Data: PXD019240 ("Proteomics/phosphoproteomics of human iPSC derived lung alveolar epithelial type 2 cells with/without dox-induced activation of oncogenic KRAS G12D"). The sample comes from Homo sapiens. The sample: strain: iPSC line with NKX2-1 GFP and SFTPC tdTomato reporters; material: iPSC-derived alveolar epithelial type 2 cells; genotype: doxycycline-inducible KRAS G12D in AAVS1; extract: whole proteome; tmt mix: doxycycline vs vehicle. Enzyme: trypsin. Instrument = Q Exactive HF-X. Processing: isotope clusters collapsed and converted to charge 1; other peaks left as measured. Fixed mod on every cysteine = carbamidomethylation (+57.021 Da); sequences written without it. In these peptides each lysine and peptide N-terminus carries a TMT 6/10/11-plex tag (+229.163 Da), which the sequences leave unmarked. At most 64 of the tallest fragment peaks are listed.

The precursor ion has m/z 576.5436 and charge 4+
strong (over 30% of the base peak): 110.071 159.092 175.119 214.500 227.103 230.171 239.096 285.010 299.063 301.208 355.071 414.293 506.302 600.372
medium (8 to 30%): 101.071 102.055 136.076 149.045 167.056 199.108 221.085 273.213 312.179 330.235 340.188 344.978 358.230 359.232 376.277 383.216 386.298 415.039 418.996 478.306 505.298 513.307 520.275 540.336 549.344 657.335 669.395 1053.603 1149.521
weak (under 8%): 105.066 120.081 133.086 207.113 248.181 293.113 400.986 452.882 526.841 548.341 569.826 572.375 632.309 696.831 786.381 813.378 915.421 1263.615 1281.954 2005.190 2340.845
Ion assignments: 230.17: whole tag; 414.29: b2; 110.07: imm. H; 301.21: b1; 159.09: imm. W; 175.12: y1; 600.37: b3; 669.40: b4-H2O; 520.28: y4; 136.08: imm. Y; 383.22: y3; 657.34: y5; 312.18: y2; 101.07: imm. Q; 1149.52: y9; 386.30: a2; 102.06: imm. E; 340.19: internal PEL; 273.21: a1; 915.42: y7; 786.38: y6; 572.38: a3
Rank 1: AIWSQPELAYEEHHAHR
Reliability: near certain, 99%
PTMs: only the fixed ones; Elemental formula: C101[13C]4H152N29[15N]O29; Calculated monoisotopic mass: 2302.1446 Da; Precursor mass error: +0.3 ppm; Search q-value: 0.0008; Source protein: Xaa-Arg dipeptidase (PM20D2, Q8IYS1); Protein positions: 44-60; Observed mass: 2302.145 Da; Residues the ladder does not order: S4-L8, A9-Y10